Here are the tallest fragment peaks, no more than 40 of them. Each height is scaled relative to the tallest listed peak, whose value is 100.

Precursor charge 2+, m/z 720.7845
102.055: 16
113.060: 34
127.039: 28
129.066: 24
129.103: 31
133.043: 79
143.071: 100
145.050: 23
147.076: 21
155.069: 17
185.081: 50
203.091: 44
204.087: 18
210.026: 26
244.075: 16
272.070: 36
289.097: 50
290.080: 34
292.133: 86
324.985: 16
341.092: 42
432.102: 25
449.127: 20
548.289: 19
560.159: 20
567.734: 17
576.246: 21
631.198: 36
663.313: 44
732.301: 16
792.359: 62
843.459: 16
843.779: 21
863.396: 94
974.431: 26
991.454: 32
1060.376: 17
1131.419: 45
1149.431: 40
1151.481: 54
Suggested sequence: EC[Carbamidomethyl]C[Carbamidomethyl]QAEDKGAC[Carbamidomethyl]L [99%]
Calculated monoisotopic mass: 1439.5479 Da
Mass error: +4.5 ppm
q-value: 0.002
Protein match: Albumin (ALB, P02769)
Location: 190-201
Measured neutral mass: 1439.554 Da
Stretches of unproven order: E1-C2, K8-A10, C11-L12
Assignments: 863.396: y8, 292.133: y2, 133.043: immonium C(cam), 792.359: y7, 1151.481: y10, 289.097: C[Carbamidomethyl]Q internal, 1131.419: b10-H2O, 663.313: y6, 1149.431: b10, 631.198: b5-H2O, 272.070: b2-H2O, 290.080: b2, 991.454: y9, 974.431: y9-NH3, 432.102: b3-H2O, 129.066: GA internal, 576.246: y10²⁺, 449.127: C[Carbamidomethyl]C[Carbamidomethyl]Q internal, 560.159: b4-H2O, 548.289: y5, 567.734: y10-NH3²⁺, 1060.376: b9-H2O, 102.055: a1

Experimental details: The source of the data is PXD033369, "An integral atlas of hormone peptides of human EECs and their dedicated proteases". The sample derives from Homo sapiens. Human ileum-derived organoids with doxycycline-inducible NEUROG3 were differentiated into enteroendocrine cells to study prohormone processing. CRISPR-Cas9 knockouts of hormone-processing proteases (PCSK1, PCSK2, PCSK1/PCSK2, CPE, CPB1 and others) were compared with parental and wild-type sibling clones by peptidomics of intracellular lysates and stimulated secretomes, in technical triplicates. Conditions of this sample: genotype: wild type. Proteolytic digestion was not part of the sample preparation. For these measurements the instrument was Orbitrap Exploris 480.